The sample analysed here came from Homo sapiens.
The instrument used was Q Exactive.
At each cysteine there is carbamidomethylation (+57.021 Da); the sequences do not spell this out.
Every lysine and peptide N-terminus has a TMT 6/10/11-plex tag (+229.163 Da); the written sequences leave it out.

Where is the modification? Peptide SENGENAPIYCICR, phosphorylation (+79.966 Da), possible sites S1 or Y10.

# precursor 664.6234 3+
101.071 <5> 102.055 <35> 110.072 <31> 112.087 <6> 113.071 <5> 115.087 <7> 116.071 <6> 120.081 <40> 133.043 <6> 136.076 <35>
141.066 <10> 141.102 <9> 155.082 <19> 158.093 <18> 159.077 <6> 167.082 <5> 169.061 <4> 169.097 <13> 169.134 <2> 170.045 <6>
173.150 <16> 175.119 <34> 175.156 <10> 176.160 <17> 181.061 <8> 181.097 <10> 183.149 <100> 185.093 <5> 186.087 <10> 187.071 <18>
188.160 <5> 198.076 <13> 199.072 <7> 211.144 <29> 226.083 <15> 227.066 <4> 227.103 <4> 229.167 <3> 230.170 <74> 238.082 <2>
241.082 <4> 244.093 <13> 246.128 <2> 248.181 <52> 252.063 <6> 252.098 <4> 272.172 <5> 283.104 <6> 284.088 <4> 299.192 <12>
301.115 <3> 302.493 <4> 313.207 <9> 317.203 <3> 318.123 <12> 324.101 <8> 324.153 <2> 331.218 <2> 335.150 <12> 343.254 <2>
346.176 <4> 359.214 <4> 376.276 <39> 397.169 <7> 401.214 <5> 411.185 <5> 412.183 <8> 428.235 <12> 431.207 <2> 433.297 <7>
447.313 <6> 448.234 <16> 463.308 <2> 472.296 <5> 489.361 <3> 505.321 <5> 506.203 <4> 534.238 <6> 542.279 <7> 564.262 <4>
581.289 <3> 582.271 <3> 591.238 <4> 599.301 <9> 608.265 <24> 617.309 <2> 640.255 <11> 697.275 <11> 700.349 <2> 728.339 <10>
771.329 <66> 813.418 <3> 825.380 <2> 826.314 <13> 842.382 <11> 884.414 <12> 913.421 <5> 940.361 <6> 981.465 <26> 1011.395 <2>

The peptide is S(+79.97)ENGENAPIYCICR; the site is S1. For y5 at 771.329, b5 at 826.314 and y7 at 981.465, S1 gives a match and placement on Y10 gives none.

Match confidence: firm, 99%
Fragment matches: 102.055 is imm. E; 112.087 is imm. R-NH3; 133.043 is imm. C(cam); 136.076 is imm. Y; 158.093 is y1-NH3; 175.119 is y1; 230.170 is intact tag; 283.104 is internal ENG-H2O; 301.115 is internal ENG; 318.123 is y2-NH3; 335.150 is y2; 397.169 is b1; 412.183 is internal ENAP; 428.235 is b2-H3PO4; 431.207 is y3-NH3; 448.234 is y3; 534.238 is internal PIYC; 542.279 is b3-H3PO4; 591.238 is y4-NH3; 599.301 is b4-H3PO4; 608.265 is y4; 640.255 is b3; 697.275 is b4; 728.339 is b5-H3PO4; 771.329 is y5; 826.314 is b5; 842.382 is b6-H3PO4; 884.414 is y6; 913.421 is b7-H3PO4; 940.361 is b6; 981.465 is y7; 1011.395 is b7